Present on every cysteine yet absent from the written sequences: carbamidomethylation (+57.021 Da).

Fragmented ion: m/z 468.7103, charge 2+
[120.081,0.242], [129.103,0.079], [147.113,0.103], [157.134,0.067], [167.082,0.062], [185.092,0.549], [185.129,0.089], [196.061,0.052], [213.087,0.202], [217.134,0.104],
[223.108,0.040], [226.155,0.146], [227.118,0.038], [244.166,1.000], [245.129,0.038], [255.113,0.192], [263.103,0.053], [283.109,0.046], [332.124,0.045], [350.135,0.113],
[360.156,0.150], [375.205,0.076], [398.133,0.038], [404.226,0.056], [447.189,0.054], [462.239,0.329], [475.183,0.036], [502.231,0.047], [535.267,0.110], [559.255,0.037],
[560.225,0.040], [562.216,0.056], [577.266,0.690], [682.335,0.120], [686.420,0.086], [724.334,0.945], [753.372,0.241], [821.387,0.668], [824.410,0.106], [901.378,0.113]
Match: DPFDSMPK 99%
Mods: none; Calculated mass: 935.4059 Da; Error: +0.2 ppm; Measured neutral mass: 935.406 Da; Order taken from the database: none
Identified fragments: 120.081 is Imm-F, 129.103 is y1-H2O, 147.113 is y1, 185.092 is a2, 213.087 is b2, 217.134 is int(PF-CO), 223.108 is y4-NH3^2, 226.155 is y2-H2O, 244.166 is y2, 245.129 is int(PF), 263.103 is int(FD), 332.124 is int(FDS-H2O), 350.135 is int(FDS), 360.156 is b3, 375.205 is y3, 447.189 is a4, 462.239 is y4, 475.183 is b4, 559.255 is y5-H2O, 562.216 is b5, 577.266 is y5, 724.334 is y6, 821.387 is y7

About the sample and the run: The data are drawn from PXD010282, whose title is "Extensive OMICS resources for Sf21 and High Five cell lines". Species in the dataset: Spodoptera frugiperda and Trichoplusia ni. Sample conditions: strain: High Five; material: cells; extract: tryptic peptides, high pH reversed-phase prefractionated; method: MaxQuant Andromeda peak list, HCD FTMS. Digested with trypsin. The peak lists were processed by MaxQuant, which moves fragments of known charge to their 1+ m/z.